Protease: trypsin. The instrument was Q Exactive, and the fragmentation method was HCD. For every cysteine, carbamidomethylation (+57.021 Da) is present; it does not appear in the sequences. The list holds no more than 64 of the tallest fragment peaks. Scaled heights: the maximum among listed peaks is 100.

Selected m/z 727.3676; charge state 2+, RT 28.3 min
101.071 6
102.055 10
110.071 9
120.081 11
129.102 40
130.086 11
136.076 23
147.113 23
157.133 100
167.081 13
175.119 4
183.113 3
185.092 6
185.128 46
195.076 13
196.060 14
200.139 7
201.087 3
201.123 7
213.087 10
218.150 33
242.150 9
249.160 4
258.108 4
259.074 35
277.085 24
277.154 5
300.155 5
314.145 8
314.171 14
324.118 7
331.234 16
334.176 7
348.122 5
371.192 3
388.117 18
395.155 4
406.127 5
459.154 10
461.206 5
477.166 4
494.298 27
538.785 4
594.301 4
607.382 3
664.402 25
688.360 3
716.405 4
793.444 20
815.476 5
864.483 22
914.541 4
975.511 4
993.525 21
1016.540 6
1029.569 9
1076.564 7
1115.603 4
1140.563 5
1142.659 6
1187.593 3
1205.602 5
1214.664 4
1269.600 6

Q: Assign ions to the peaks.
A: 157.133: a2, 185.128: b2, 129.102: y1-H2O, 259.074: internal EM(ox)-H2O, 218.150: y2, 494.298: y4, 664.402: y6, 277.085: internal EM(ox), 147.113: y1, 136.076: imm Y, 864.483: y8, 993.525: y9, 793.444: y7, 388.117: internal EM(ox)E-H2O, 331.234: y3, 314.171: b3, 130.086: y1-NH3, 102.055: imm E, 200.139: y2-H2O, 201.123: y2-NH3, 1076.564: y10-CH4SO, 334.176: internal GIY, 1269.600: y11, 1140.563: y10, 1205.602: y11-CH4SO, 348.122: internal M(ox)EA, 277.154: internal IY, 461.206: b4, 300.155: internal EGI, 406.127: internal EM(ox)E, 477.166: internal EM(ox)EA, 258.108: internal AEG, 249.160: internal IY-CO, 975.511: y9-H2O, 201.087: internal EA, 607.382: y5, 371.192: internal AEGI

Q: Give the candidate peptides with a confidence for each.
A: AIEM(ox)EAEGIYLAK, probability 99%

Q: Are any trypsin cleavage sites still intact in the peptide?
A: No missed cleavages.

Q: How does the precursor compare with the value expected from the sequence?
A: The calculated m/z is 727.3658, so the error is +2.5 ppm.